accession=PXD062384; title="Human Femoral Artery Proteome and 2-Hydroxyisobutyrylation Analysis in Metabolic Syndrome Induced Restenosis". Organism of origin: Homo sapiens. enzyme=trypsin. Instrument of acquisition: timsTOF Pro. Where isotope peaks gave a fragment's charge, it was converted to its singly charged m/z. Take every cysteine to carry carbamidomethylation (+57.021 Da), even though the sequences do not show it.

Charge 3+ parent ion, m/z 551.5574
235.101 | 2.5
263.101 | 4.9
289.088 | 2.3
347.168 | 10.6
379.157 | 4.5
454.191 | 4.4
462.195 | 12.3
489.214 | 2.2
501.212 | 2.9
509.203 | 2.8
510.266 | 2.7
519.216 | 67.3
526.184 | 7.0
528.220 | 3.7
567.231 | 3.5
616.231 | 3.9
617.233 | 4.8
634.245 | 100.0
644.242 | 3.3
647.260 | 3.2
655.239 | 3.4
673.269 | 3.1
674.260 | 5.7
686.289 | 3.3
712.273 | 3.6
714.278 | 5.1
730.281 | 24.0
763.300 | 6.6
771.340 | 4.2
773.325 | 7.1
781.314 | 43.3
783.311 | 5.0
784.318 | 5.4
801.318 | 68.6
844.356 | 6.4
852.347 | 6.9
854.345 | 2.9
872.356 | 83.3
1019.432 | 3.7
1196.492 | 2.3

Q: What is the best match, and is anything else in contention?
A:
1) SGEHDFGAAFDGDGDR | 0.99

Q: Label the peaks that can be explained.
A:
int. DF 263.101
y3 347.168
y4 462.195
y5-H2O 501.212
y5 519.216
y6-H2O 616.231
y6 634.245
b7-H2O 712.273
b7 730.281
y7-H2O 763.300
a8 773.325
y7 781.314
y15 2+ 783.311
b8 801.318
a9 844.356
y8 852.347
b9-H2O 854.345
b9 872.356
b10 1019.432

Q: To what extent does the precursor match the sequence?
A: By calculation the m/z is 551.5572, which means an error of +0.3 ppm.